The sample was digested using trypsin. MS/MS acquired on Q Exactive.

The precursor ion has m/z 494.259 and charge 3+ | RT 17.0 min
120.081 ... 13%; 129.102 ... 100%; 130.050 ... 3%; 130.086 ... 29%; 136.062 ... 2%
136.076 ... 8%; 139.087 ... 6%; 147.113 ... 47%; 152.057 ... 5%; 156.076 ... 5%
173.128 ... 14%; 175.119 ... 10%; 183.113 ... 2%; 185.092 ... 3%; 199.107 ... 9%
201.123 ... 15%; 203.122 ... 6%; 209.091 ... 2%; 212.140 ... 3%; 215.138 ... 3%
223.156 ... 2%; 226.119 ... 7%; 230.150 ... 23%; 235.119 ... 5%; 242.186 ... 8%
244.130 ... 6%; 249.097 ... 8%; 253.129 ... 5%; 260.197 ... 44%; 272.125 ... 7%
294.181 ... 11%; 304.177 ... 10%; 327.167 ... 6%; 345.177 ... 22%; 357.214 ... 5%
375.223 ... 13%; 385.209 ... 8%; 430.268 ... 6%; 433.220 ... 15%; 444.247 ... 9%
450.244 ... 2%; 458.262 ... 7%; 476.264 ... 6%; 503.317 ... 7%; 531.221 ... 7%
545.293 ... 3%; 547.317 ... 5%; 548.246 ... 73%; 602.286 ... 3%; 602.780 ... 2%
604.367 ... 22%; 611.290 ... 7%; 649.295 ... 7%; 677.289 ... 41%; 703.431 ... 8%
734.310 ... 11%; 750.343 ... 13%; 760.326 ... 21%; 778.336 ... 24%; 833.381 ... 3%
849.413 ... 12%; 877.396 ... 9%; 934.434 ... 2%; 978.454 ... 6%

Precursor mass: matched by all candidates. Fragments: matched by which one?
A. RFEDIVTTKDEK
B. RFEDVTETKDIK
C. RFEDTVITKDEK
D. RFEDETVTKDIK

Candidate D. The number of matched b and y ions is 4 for A, 11 for B, 5 for C and 13 for D.

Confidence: 99%
Identified fragments: 120.081 imm. F, 129.102 y_1-18, 130.086 y_1-17, 147.113 y_1, 173.128 int(TV-28), 183.113 int(TV-18), 201.123 int(TV), 212.140 int(TK-18), 230.150 int(TK), 242.186 y_2-18, 244.130 int(KD), 260.197 y_2, 304.177 b_2, 327.167 int(TKD-18), 345.177 int(TKD), 357.214 y_3-18, 375.223 y_3, 430.268 int(TVTK), 433.220 b_3, 444.247 int(VTKD), 458.262 y_8-18^2, 503.317 y_4, 531.221 b_4-17, 548.246 b_4, 602.286 b_10-18^2, 602.780 b_10-17^2, 604.367 y_5, 611.290 b_10^2, 649.295 a_5, 677.289 b_5, 703.431 y_6, 750.343 a_6, 760.326 b_6-18, 778.336 b_6, 978.454 b_8